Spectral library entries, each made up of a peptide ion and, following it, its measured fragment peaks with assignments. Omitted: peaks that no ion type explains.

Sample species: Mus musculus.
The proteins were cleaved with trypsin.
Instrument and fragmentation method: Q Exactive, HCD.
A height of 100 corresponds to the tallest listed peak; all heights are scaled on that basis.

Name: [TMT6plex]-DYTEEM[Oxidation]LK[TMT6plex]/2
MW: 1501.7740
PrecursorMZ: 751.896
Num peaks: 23
102.055 6 imm(E)
136.076 7 imm(Y)
230.170 87 intact tag
317.203 7 a1
345.197 58 b1
376.276 54 y1
480.266 12 a2
489.360 17 y2
508.261 16 b2
572.397 22 y3-CH4SO
581.313 6 a3
609.308 13 b3
701.439 12 y4-CH4SO
710.357 6 a4
719.895 100 p-CH4SO^2+
738.350 16 b4
830.484 6 y5-CH4SO
839.395 8 a5
867.393 23 b5
931.529 10 y6-CH4SO
950.430 16 b6-CH4SO
1063.509 7 b7-CH4SO
1094.593 10 y7-CH4SO
Assignment confidence: 99%